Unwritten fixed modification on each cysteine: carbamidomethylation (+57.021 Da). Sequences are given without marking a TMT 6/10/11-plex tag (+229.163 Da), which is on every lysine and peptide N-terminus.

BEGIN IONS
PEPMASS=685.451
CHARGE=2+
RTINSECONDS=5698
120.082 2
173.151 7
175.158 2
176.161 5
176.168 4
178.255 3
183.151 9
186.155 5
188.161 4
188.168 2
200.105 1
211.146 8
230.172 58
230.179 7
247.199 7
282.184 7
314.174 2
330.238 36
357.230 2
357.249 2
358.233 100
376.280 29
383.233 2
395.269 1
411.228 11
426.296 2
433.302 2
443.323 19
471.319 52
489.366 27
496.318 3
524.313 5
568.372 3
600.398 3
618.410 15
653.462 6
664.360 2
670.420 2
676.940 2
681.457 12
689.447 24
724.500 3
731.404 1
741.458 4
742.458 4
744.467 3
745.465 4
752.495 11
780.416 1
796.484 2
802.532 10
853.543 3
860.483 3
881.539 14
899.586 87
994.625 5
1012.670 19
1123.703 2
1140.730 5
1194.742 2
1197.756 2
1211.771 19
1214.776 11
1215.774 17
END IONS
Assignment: QLPLAELK
Chance of being right: 0.99
Modified residues: only the fixed ones; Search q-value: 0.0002; Protein match: indole-3-glycerol-phosphate synthase (Dhaf_4370, B8FVH3); Residues: 21-28; Organism: Desulfitobacterium hafniense; Observed mass: 1368.887 Da; Stretches of unproven order: none
Annotated peaks:
- 358.23: b1
- 899.59: y6
- 230.17: whole tag
- 471.32: b2
- 330.24: a1
- 376.28: y1
- 489.37: y2
- 689.45: y4
- 443.32: a2
- 1012.67: y7
- 618.41: y3
- 881.54: b6
- 681.46: b4
- 411.23: internal-PLAE
- 752.50: b5
- 802.53: y5
- 183.15: internal-LP-CO
- 211.15: internal-LP
- 282.18: internal-PLA
- 653.46: a4
- 524.31: internal-PLAEL
- 994.63: b7
- 568.37: b3
- 600.40: y3-H2O
- 853.54: a6
- 724.50: a5
- 676.94: p-NH3++
- 314.17: internal-LAE
- 395.27: internal-LPLA

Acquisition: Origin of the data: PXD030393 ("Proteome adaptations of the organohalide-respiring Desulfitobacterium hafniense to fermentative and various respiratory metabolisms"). Sample: Desulfitobacterium hafniense DCB-2. Sample details: strain: DCB-2; material: cells; extract: OFF-Gel peptide fraction; fraction: 07. Proteins were cut into peptides with trypsin. The instrument in this experiment was Orbitrap Fusion Lumos; ions were fragmented by HCD.